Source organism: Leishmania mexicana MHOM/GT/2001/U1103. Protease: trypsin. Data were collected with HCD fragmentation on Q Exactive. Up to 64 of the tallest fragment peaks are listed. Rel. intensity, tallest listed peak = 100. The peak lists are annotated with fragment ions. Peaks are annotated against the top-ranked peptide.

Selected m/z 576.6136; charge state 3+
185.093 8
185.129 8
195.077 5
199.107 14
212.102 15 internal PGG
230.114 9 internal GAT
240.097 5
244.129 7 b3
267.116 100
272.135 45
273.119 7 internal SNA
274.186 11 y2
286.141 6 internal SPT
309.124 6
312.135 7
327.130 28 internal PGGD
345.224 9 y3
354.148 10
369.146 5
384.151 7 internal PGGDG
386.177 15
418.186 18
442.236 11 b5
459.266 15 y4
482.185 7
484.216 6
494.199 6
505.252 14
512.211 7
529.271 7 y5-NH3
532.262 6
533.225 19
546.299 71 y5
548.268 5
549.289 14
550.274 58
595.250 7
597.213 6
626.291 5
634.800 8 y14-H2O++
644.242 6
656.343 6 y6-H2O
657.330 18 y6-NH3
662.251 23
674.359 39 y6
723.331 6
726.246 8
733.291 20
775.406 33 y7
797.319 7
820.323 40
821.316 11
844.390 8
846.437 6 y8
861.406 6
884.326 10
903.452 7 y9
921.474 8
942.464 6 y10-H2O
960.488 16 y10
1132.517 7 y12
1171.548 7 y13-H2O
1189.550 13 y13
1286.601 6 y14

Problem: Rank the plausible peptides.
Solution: GVSPTPGGDGGATQSNAVR
ID confidence: almost certain, 99%

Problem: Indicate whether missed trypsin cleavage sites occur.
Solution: The peptide contains none.